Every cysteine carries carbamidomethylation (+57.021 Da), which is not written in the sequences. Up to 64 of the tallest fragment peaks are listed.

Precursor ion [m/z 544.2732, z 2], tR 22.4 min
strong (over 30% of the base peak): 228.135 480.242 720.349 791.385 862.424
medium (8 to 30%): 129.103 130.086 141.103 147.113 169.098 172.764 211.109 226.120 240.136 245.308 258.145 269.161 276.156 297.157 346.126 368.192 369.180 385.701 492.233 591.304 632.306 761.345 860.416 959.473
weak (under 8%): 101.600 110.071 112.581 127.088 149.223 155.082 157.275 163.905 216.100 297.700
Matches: {"AGPAAEVSEEK": "99%"}
Mods: none
Elemental formula: C45H74N12O19
Mass error: +11.5 ppm
Backbone bonds with an ion: 8 of 10
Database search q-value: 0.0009
Neutral mass: 1086.532 Da
Order taken from the database: A1-G2, S8-E9
Fragment assignments: 127.088 is internal-GP-CO; 129.103 is y1-H2O; 130.086 is y1-NH3; 141.103 is internal-PA-CO; 147.113 is y1; 155.082 is internal-GP; 169.098 is internal-PA; 226.120 is b3; 240.136 is internal-PAA; 258.145 is y2-H2O; 269.161 is a4; 276.156 is y2; 297.157 is b4; 346.126 is internal-SEE; 368.192 is b5; 369.180 is internal-PAAE; 480.242 is y9++; 492.233 is y4; 591.304 is y5; 720.349 is y6; 791.385 is y7; 862.424 is y8; 959.473 is y9

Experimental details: Protease for the digest: trypsin. Fragmentation was carried out by HCD, with Orbitrap Fusion Lumos as the instrument.